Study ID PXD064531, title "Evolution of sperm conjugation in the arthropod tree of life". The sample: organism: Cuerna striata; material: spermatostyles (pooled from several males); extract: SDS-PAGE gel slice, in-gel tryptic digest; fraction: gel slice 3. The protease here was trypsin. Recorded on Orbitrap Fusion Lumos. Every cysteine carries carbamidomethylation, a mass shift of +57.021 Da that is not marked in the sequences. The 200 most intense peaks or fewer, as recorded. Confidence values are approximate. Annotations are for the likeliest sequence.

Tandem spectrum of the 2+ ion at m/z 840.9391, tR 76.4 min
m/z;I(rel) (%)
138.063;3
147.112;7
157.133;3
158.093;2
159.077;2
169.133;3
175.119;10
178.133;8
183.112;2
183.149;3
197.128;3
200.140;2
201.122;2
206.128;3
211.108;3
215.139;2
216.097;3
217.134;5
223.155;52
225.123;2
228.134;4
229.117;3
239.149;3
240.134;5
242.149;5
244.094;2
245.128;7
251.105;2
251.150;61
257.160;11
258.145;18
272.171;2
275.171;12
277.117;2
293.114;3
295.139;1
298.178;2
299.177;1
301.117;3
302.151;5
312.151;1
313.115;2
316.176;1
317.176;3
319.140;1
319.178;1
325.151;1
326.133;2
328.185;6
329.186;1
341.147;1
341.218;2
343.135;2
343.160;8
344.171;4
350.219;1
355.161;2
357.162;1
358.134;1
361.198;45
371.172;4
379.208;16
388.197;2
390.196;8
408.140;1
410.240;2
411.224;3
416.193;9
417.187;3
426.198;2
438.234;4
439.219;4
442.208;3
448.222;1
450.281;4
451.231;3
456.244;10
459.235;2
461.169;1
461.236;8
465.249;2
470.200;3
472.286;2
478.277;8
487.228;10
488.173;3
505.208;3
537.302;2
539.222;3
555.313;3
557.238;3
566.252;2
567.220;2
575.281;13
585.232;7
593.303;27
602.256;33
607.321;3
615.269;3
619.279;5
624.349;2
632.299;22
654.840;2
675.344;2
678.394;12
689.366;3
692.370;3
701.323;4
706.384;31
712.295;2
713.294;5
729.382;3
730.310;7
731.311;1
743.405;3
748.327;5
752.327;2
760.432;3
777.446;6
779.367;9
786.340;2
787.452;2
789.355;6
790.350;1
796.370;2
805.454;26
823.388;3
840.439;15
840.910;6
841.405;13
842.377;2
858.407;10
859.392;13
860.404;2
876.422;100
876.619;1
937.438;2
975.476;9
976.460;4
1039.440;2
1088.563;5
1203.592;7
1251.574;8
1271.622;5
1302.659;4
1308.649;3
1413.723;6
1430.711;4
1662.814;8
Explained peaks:
147.112  y1 +K
275.171  y2 +Q
390.196  y3 +D
461.236  y4 +A
575.281  y5 +N
632.299  y6 +G
779.367  y7 +F
876.422  y8 +P
975.476  y9 +V
1088.563  y10 +L
1203.592  y11 +D
1302.659  y12 +V
1430.711  y13 +Q
251.150  b2 +HL
379.208  b3 +Q
478.277  b4 +V
593.303  b5 +D
706.384  b6 +L
805.454  b7 +V
257.160  y2-18
258.145  y2-17
615.269  y6-17
858.407  y8-18
859.392  y8-17
1413.723  y13-17
361.198  b3-18
689.366  b6-17
787.452  b7-18
223.155  a2
450.281  a4
678.394  a6
169.133  internal-VP-28
197.128  internal-VP
200.140  internal-QV-28
201.122  internal-DL-28
216.097  internal-DQ-28
217.134  internal-PF-28
228.134  internal-QV
229.117  internal-DL
242.149  internal-LQ
244.094  internal-DQ
245.128  internal-PF
302.151  internal-PFG
319.140  internal-FGN
328.185  internal-VDL
341.218  internal-LQV
343.160  internal-QVD
358.134  internal-GNAD
416.193  internal-PFGN
456.244  internal-LQVD
487.228  internal-PFGNA
602.256  internal-PFGNAD
329.186  internal-VDL iso1
Candidate sequences:
- HLQVDLVPFGNADQK: 0.99
Formula: C75H117N21O23
Intensity explained: 69%
Bond coverage: 13 of 14
Observed mass: 1679.864 Da
Stretches of unproven order: H1-L2